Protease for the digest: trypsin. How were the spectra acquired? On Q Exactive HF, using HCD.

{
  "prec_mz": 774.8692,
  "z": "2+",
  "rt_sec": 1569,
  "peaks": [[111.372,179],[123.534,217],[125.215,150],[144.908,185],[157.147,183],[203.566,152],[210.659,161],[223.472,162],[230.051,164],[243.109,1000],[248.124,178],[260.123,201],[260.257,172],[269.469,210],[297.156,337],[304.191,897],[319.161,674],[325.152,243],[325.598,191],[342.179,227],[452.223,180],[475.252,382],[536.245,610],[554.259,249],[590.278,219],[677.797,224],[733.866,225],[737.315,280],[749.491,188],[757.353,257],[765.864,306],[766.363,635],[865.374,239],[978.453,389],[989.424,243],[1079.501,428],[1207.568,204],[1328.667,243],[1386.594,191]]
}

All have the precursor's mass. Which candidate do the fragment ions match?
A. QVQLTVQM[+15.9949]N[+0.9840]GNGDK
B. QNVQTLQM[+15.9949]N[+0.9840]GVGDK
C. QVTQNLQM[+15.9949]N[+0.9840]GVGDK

Option: B; peptide: QNVQTLQM[+15.9949]N[+0.9840]GVGDK.

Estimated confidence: confident
Annotated peaks: 319.161: y3+; 475.252: y5+; 590.278: y6+; 737.315: y7+; 865.374: y8+; 978.453: y9+; 1079.501: y10+; 1207.568: y11+; 243.109: b2+; 342.179: b3+; 325.152: b3-NH3+; 452.223: b4-H2O+; 554.259: b5-NH3+; 765.864: precursor-H2O++; 766.363: precursor-NH3++